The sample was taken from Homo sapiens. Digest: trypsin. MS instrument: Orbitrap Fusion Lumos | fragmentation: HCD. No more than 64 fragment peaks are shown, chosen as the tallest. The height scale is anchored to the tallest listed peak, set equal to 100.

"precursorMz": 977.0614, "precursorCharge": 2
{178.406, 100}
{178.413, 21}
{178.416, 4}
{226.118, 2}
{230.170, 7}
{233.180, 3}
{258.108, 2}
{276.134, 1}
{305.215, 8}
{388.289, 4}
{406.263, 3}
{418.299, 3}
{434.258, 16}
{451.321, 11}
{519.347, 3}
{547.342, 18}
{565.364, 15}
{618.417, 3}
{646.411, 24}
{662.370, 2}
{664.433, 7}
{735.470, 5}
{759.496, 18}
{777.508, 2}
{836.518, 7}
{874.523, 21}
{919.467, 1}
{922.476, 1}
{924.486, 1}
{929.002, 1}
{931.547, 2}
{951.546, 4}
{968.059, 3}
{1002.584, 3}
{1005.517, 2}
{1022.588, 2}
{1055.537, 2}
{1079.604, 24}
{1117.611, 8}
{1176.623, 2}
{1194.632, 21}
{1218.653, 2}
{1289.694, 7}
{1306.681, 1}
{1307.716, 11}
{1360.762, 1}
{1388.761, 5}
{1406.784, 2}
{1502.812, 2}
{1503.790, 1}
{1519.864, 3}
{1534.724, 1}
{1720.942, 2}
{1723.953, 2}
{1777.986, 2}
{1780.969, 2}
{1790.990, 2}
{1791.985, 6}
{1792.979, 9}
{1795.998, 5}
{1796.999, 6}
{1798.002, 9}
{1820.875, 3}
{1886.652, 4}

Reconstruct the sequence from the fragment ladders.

For precursor m/z 977.0614 and charge 2+: neutral mass 1952.108 Da.

y ladder, starting at 19.018 for water plus a proton, read from the C-terminus:
y1 451.321: +432.303 = K(+304.21)
y2 565.364: +114.043 = N
y3 664.433: +99.069 = V
y4 735.470: +71.037 = A
y5 836.518: +101.048 = T
y6 951.546: +115.028 = D
y7 1022.588: +71.042 = A
y8 1079.604: +57.016 = G
y9 1194.632: +115.028 = tentatively D
y10 1307.716: +113.084 = L/I
y11 1406.784: +99.068 = V
y12 1519.864: +113.080 = L/I
From: last y ion; to: whole peptide (MH+); difference: 433.25 = E with the terminal +304.21

With a proton (1.007) as the starting point, the b ladder from the N-terminus reads:
b1 434.258: +433.251 = E with the terminal +304.21
b2 547.342: +113.084 = L/I
b3 646.411: +99.069 = V
b4 759.496: +113.085 = L/I
b5 874.523: +115.027 = tentatively D
b6 931.547: +57.024 = G
b7 1002.584: +71.037 = A
b8 1117.611: +115.027 = D
b9 1218.653: +101.042 = T
b10 1289.694: +71.041 = A
b11 1388.761: +99.067 = V
b12 1502.812: +114.051 = N
The whole peptide (MH+ - H2O) lies 432.29 above the last b ion, matching K(+304.21)

Combined: [+304.2071]-ELVL[115.027 Da]GADTAVNK[+304.2071]. These steps give only the mass of each gap. L stands for leucine or isoleucine, which have the same mass.

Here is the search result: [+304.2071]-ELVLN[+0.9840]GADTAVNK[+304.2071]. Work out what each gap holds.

115.027 Da is N[+0.9840], whose residues add up to 115.027.
Its calculated mass is 1952.108 Da, and the precursor gives 1952.108.

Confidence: 99%
Peaks accounted for: 451.321 [y1], 565.364 [y2], 664.433 [y3], 735.470 [y4], 836.518 [y5], 951.546 [y6], 1022.588 [y7], 1079.604 [y8], 1194.632 [y9], 1307.716 [y10], 1406.784 [y11], 1519.864 [y12], 434.258 [b1], 547.342 [b2], 646.411 [b3], 759.496 [b4], 874.523 [b5], 931.547 [b6], 1002.584 [b7], 1117.611 [b8], 1218.653 [b9], 1289.694 [b10], 1388.761 [b11], 1502.812 [b12], 1176.623 [y9-H2O], 406.263 [a1], 519.347 [a2], 618.417 [a3], 1360.762 [a11], 968.059 [p-H2O++], 305.215 [intact tag]